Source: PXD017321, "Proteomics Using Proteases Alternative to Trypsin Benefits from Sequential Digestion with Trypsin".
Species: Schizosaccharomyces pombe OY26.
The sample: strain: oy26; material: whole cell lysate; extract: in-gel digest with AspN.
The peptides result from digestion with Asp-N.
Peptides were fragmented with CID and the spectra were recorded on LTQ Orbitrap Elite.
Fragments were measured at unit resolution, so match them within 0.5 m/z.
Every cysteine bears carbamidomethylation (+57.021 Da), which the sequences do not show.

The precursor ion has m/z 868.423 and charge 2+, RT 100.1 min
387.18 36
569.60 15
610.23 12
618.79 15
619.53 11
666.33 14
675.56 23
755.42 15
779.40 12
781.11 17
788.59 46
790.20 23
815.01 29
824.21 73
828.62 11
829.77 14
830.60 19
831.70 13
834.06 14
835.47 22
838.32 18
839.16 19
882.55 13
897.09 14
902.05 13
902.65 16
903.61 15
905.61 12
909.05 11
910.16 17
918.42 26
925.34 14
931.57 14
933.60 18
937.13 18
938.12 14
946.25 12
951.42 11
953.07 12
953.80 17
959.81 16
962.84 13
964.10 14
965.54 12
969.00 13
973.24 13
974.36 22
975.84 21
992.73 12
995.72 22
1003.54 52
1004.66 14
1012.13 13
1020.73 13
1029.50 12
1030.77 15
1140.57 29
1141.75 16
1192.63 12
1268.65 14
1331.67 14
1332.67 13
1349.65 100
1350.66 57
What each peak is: y4 387.18, y7 +RVL 755.42, y9 +TF 1003.54, y10 +H 1140.57, y12 +GA 1268.65, b11 1349.65, b13++ +PE 788.59, b14++ +A 824.21, b11-H2O 1331.67, y9 iso1 1004.66, y10 iso1 1141.75, b11 iso1 1350.66
Match: [Acetyl]-DYFGAHTFRVLPEAA (good)
Mods: acetylation on the N-terminus
Monoisotopic mass: 1734.8366 Da
Share of listed intensity explained: 37%
Protein match: 6-phosphogluconate dehydrogenase, decarboxylating (SPBC660.16, P78812)
Location: 450-464
Taxon: Schizosaccharomyces pombe
Residues the ladder does not order: D1-F3, G4-A5, T7-F8, R9-L11, P12-E13